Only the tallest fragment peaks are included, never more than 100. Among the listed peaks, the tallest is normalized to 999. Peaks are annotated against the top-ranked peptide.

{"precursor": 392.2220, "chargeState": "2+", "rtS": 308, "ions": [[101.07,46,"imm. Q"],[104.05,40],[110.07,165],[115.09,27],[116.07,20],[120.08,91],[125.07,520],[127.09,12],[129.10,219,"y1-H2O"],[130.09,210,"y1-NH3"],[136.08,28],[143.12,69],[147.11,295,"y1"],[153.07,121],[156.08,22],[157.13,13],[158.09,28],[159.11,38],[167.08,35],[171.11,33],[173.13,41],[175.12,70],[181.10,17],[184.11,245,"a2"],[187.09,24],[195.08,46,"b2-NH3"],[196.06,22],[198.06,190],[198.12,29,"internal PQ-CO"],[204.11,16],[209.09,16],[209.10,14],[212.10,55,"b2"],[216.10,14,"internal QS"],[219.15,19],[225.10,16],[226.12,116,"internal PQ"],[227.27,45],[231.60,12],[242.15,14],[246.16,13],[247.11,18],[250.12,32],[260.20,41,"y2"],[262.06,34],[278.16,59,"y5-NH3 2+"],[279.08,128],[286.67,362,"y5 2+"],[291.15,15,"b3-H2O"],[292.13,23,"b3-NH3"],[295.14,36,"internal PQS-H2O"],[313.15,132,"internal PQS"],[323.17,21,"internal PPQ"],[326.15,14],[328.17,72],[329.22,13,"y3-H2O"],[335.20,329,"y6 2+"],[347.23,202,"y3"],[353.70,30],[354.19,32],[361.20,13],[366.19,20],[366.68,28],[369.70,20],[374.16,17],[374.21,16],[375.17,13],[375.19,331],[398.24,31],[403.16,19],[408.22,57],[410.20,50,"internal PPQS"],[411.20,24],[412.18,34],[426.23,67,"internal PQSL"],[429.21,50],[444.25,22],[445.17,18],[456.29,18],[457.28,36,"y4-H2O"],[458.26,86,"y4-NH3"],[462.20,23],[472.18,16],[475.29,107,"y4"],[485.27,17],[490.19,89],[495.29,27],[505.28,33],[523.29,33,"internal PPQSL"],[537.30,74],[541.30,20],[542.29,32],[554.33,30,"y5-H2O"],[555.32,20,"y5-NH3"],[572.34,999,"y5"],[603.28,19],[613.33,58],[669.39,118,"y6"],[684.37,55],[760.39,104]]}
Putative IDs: {"NPPQSLK": 0.99}
Modified residues: none
Elemental formula: C34H58N10O11
Calculated monoisotopic mass: 782.4287 Da
Precursor mass error: +1.0 ppm
Explained intensity: 54%
Cleavages seen: 6 of 6
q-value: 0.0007
Order taken from the database: none

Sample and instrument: Proteins were cut into peptides with trypsin. Fragmentation: HCD.